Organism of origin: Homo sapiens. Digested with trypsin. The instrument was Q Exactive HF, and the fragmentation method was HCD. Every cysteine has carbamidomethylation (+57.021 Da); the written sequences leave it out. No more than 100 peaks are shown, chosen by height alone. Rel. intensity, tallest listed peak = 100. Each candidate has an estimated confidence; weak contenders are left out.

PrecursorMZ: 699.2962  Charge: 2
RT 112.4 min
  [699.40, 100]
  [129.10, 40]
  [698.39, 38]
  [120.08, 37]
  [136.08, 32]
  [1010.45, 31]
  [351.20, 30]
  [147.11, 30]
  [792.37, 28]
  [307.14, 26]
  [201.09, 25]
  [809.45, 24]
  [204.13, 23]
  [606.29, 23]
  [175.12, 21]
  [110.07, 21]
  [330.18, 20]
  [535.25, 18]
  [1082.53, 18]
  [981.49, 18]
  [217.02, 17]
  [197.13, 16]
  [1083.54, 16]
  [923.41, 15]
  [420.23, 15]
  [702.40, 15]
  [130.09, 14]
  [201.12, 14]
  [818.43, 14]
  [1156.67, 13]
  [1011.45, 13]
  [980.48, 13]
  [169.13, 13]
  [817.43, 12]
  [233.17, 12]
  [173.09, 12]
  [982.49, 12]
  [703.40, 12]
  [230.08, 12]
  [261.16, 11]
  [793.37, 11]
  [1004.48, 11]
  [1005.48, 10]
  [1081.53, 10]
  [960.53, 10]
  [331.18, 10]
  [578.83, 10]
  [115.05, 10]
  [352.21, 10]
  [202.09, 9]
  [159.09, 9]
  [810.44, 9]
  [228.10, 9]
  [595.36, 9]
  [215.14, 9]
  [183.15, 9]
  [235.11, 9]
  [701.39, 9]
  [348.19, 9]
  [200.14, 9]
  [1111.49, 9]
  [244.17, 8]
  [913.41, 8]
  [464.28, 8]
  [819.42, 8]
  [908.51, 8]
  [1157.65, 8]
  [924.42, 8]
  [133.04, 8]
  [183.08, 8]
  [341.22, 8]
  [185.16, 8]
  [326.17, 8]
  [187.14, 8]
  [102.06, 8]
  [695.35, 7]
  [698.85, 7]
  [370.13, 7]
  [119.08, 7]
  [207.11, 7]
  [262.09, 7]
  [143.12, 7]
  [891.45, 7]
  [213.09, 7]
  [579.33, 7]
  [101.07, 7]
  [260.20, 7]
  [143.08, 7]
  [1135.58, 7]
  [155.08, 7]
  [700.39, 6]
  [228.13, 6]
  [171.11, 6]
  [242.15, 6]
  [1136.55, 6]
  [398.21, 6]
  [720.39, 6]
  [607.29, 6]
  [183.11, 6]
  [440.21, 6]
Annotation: 129.10: y1-H2O | 1010.45: y8 | 147.11: y1 | 792.37: y6 | 307.14: y2 | 606.29: y5 | 535.25: y4 | 923.41: y7 | 420.23: y3 | 130.09: y1-NH3 | 1011.45: y8 iso1 | 230.08: b3 | 793.37: y6 iso1 | 115.05: b2 | 159.09: immonium W | 1111.49: y9 | 924.42: y7 iso1 | 133.04: immonium C(cam) | 370.13: b5-H2O | 607.29: y5 iso1
Likeliest peptide: GGDGTSMWADLCK (0.99)
PTMs: only the fixed ones; Chemical formula: C57H88N16O21S2; Cleavages seen: 11 of 12; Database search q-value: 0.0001; Order taken from the database: none